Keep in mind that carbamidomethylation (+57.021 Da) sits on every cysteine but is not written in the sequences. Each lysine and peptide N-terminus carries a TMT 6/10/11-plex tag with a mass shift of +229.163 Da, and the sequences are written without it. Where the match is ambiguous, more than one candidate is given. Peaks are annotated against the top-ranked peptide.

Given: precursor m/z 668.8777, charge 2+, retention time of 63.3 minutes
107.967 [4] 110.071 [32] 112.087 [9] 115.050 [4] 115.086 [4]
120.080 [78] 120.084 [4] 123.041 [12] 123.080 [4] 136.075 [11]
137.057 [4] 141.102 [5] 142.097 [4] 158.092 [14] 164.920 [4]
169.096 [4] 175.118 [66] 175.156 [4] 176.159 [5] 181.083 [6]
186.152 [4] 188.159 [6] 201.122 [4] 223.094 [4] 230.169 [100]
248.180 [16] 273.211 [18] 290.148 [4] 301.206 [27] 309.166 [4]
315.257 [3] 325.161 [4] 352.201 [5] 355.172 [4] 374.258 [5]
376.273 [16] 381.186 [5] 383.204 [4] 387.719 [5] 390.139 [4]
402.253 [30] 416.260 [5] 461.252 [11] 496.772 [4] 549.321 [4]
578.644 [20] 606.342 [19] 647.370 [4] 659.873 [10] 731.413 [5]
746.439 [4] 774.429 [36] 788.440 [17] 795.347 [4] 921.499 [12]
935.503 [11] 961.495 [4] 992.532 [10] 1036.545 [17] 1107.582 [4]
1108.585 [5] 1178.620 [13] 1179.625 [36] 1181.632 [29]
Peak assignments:
intact tag: 230.17
immonium F: 120.08
y1: 175.12
b6: 774.43
b2: 402.25
b1: 301.21
b4: 606.34
a1: 273.21
y10: 1036.55
y8: 788.44
y1-NH3: 158.09
b7: 921.50
y9: 935.50
b8: 992.53
prec-H2O++: 659.87
immonium R-NH3: 112.09
a2: 374.26
y7: 731.41
internal PA-CO: 141.10
y4: 416.26
a6: 746.44
internal PA: 169.10
b3: 549.32
internal AFA: 290.15
Proposed sequence: ATFGPAFAAVR
ID confidence: 99%
Close rivals: -
Mods: only the fixed ones | Elemental formula: C60[13C]4H98N15[15N]O15 | Precursor mass error: -7.0 ppm | Explained intensity: 61% | Cleavages seen: 8 of 10 | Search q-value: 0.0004 | Source protein: ATP-dependent DNA helicase DDX11 (Ddx11, Q6AXC6) | Order taken from the database: P5-A6, A9-V10

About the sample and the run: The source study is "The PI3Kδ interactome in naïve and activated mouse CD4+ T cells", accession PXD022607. This one is from Mus musculus. The sample: material: CD4+ T cell blasts; extract: streptavidin affinity purification; mixed: p110δ-AviTag vs control pull-down, unstimulated vs TCR-stimulated. Protein digestion was performed with trypsin. Note that the data were acquired on Q Exactive Plus with HCD fragmentation.